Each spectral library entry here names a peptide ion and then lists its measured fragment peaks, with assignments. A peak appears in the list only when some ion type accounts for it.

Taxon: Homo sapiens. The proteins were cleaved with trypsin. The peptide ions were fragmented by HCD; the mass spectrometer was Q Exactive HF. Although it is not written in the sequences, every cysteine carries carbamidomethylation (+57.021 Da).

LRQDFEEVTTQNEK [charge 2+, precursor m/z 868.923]
  129.103 65 "y(1)-18"
  130.087 25 "y(1)-17"
  147.113 49 "y(1)"
  258.146 28 "y(2)-18"
  390.203 57 "y(3)"
  485.288 46 "a(4)"
  513.280 59 "b(4)"
  601.302 24 "y(5)-18"
  619.314 26 "y(5)"
  720.358 58 "y(6)"
  789.401 54 "b(6)"
  859.927 65 "precursor-18^2+"
  918.424 100 "b(7)"
  1017.500 86 "b(8)"
  1118.554 54 "b(9)"
  1219.590 32 "b(10)"
  1347.663 26 "b(11)"
  1461.700 26 "b(12)"
Match probability: 90%

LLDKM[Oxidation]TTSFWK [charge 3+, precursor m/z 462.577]
  120.081 44 "immonium F"
  129.102 100 "y(1)-18"
  130.087 32 "y(1)-17"
  147.113 42 "y(1)"
  159.092 65 "immonium W"
  199.181 56 "a(2)"
  227.176 11 "b(2)"
  333.192 36 "y(2)"
  480.260 14 "y(3)"
  522.762 14 "y(8)^2+"
  567.290 19 "y(4)"
  580.276 13 "y(9)^2+"
  668.339 17 "y(5)"
  769.389 19 "y(6)"
  852.424 23 "y(7)-64"
  916.415 12 "y(7)"
Match probability: 99%

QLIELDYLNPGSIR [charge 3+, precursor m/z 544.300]
  136.076 35 "immonium Y"
  175.119 16 "y(1)"
  214.155 11 "a(2)"
  229.118 3 "internal LD"
  242.114 3 "internal PGS"
  242.150 7 "b(2)"
  243.134 6 "internal IE"
  265.158 23 "y(5)^2+"
  288.200 3 "y(2)"
  358.161 4 "internal ELD"
  375.238 3 "y(3)"
  432.254 19 "y(4)"
  466.264 4 "b(4)-18"
  512.285 6 "y(5)-17"
  529.309 100 "y(5)"
  597.355 4 "b(5)"
  643.352 39 "y(6)"
  694.373 19 "b(6)-18"
  712.388 12 "b(6)"
  756.438 6 "y(7)"
  857.433 5 "b(7)-18"
Match probability: 99%